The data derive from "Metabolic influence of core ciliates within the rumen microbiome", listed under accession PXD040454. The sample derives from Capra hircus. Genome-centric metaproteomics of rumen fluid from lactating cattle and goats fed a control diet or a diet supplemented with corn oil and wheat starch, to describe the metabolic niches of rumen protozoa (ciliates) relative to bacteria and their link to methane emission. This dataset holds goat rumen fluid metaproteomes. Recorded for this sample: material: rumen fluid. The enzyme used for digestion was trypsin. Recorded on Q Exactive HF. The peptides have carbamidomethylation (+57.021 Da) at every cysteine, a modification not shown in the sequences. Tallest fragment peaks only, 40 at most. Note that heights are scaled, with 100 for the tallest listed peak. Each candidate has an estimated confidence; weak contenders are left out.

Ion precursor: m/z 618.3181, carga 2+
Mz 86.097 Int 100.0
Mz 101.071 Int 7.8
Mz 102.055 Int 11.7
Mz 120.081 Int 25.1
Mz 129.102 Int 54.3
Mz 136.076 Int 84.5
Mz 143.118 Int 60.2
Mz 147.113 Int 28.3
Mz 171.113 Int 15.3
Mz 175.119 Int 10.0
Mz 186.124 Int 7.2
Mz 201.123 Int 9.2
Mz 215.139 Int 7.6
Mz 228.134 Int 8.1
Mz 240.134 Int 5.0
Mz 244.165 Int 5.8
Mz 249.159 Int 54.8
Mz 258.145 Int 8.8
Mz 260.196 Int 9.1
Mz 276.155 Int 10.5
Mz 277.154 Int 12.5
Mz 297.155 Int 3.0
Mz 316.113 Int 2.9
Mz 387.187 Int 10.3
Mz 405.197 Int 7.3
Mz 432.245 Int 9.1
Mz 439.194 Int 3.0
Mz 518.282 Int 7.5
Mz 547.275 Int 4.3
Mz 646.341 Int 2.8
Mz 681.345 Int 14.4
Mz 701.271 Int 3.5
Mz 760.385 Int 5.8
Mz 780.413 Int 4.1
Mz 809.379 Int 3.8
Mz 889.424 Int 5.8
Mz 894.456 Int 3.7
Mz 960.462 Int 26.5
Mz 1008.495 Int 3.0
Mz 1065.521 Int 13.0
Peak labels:
y1 +K 147.113
y2 +E 276.155
y3 +E 405.197
y4 +I 518.282
y5 +Y 681.345
y6 +V 780.413
y7 +N 894.456
y8 +N 1008.495
y9 +G 1065.521
b2 +GI 171.113
b3 +G 228.134
y1-H2O 129.102
y2-H2O 258.145
y3-H2O 387.187
b5-NH3 439.194
a2 143.118
int(YI-CO) 249.159
int(YI) 277.154
imm. L/I 86.097
imm. E 102.055
imm. Y 136.076
Hits:
* GIGNNVYIEEK	very strong
Molecular formula: C54H86N14O19
Neutral mass: 1234.622 Da